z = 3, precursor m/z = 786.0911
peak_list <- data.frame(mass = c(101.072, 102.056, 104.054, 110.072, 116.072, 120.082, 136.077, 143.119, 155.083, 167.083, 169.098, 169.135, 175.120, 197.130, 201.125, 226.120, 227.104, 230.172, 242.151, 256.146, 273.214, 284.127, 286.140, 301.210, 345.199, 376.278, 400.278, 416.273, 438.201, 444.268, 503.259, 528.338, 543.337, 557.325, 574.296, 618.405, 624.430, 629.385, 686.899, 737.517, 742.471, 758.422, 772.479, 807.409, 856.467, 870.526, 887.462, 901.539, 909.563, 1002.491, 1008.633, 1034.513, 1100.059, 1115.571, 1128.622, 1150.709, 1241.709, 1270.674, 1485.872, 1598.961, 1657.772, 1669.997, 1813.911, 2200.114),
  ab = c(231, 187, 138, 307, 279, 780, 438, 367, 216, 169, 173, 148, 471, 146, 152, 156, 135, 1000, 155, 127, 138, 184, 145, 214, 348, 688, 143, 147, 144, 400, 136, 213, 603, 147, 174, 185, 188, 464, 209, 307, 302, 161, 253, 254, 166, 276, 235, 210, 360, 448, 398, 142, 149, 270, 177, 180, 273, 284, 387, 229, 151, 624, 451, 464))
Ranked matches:
- [TMT6plex]-AVQTLQSGNLLDEALAQAER, probability 99%
Modifications: a TMT 6/10/11-plex tag on the N-terminus
Chemical formula: C97[13C]4H171N28[15N]O35
Precursor mass error: -3.5 ppm
Explained intensity: 31%
Cleavages seen: 14 of 19
From protein: Tetratricopeptide repeat protein (H16_B2203, Q0JZ39)
Species: Cupriavidus necator
Measured neutral mass: 2355.251 Da
Order not shown by the fragments: S7-N9, A14-L15, Q17-E19
Ions assigned:
* 175.12 = y1
* 503.26 = y4
* 574.30 = y5
* 758.42 = y7
* 887.46 = y8
* 1002.49 = y9
* 1115.57 = y10
* 301.21 = b1
* 400.28 = b2
* 528.34 = b3
* 629.39 = b4
* 742.47 = b5
* 870.53 = b6
* 1128.62 = b9
* 1241.71 = b10
* 273.21 = a1
* 101.07 = immonium Q
* 102.06 = immonium E
* 230.17 = cleaved tag

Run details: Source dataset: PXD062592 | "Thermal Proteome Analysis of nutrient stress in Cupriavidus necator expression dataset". The sample material stems from Cupriavidus necator H16. Conditions of this sample: strain: H16; material: cells. Enzyme used for proteolysis: trypsin. Acquired on Q Exactive. Charge deconvolution was applied to those fragments whose charge was readable.